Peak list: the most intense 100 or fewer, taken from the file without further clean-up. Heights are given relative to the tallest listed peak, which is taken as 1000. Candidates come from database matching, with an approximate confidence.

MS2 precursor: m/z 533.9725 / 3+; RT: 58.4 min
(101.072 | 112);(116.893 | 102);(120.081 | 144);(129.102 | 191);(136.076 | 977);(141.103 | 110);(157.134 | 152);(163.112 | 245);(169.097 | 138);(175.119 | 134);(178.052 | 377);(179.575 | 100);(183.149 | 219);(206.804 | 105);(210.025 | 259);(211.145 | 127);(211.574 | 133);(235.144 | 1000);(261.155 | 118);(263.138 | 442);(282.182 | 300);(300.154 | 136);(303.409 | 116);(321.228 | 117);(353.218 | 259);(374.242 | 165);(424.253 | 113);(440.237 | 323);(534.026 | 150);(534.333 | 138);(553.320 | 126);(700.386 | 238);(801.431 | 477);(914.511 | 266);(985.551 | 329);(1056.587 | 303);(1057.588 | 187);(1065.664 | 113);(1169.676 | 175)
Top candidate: YVAPLAALTFLAGHR
ID confidence: 99%
Alternative assignments: none in contention
Elemental formula: C76H118N20O18 | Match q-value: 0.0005 | Precursor neutral mass: 1598.896 Da | Residues the ladder does not order: Y1-V2, A3-P4, A12-H14
Annotated peaks:
* 175.119 = y1
* 440.237 = y4
* 553.320 = y5
* 700.386 = y6
* 801.431 = y7
* 914.511 = y8
* 985.551 = y9
* 1056.587 = y10
* 1169.676 = y11
* 263.138 = b2
* 235.144 = a2
* 141.103 = internal AP-CO
* 169.097 = internal AP
* 183.149 = internal PL-CO
* 211.145 = internal PL
* 282.182 = internal APL
* 353.218 = internal APLA
* 120.081 = imm. F
* 136.076 = imm. Y
* 1057.588 = y10 isotope

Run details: Cleaved with trypsin. Acquisition details: instrument Q Exactive, fragmentation HCD.